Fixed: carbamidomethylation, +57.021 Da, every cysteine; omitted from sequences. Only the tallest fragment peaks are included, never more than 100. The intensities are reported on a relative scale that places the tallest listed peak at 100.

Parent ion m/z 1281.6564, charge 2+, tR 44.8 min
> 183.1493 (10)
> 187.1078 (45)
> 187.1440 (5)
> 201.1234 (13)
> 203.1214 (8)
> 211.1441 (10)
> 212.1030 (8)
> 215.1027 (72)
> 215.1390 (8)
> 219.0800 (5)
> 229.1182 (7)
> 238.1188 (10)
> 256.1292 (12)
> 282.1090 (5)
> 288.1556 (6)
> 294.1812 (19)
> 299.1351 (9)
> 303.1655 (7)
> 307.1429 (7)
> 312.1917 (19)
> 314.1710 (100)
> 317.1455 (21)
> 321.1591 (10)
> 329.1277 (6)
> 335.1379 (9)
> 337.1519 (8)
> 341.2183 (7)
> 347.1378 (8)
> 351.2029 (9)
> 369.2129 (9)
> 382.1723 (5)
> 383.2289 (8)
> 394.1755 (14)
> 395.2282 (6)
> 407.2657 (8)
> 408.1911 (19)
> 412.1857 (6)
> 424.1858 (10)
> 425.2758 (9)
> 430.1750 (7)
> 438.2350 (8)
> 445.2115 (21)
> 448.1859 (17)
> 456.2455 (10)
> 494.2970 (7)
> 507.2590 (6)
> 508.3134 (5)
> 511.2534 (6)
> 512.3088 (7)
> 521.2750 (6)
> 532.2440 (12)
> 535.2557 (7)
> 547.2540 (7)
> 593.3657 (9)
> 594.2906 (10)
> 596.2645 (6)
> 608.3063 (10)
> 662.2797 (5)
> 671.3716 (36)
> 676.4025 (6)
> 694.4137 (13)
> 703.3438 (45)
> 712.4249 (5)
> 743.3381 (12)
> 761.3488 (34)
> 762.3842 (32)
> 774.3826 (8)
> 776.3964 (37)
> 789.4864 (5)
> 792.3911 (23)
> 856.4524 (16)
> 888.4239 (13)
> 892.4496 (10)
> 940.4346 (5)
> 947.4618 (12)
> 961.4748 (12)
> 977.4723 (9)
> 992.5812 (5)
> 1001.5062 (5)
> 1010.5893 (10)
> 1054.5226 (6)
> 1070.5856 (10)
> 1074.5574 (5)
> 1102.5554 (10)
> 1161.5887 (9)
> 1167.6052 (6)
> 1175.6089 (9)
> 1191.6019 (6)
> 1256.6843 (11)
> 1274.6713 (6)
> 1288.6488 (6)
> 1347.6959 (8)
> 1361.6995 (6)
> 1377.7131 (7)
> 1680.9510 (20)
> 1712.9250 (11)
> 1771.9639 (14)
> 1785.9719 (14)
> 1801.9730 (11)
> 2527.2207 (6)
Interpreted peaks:
y2 +CK 307.1429
y3 +S 394.1755
y4 +I 507.2590
y5 +S 594.2906
y7 +PA 762.3842
y9 +GQ 947.4618
y11 +TI 1161.5887
y13 +SV 1347.6959
y17 1771.9639
b2 +DV 215.1027
b3 +V 314.1710
b8 888.4239
b9 +L 1001.5062
b10 +T 1102.5554
a2 187.1078
a10 1074.5574
PAS-H2O internal 238.1188
PAS internal 256.1292
SVT internal 288.1556
TPL-H2O internal 294.1812
TPL internal 312.1917
PASI internal 369.2129
PLTL internal 425.2758
SISC internal 448.1859
PASIS internal 456.2455
PLTLS internal 512.3088
Candidate: DVVM[Oxidation]TQTPLTLSVTIGQPASISCK
Estimated confidence: 80%
Close rivals: DVVMTQTP[Oxidation]LTLSVTIGQPASISCK [20%]
Neutral mass: 2561.298 Da

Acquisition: Protease used: trypsin. Instrument of acquisition: Q Exactive.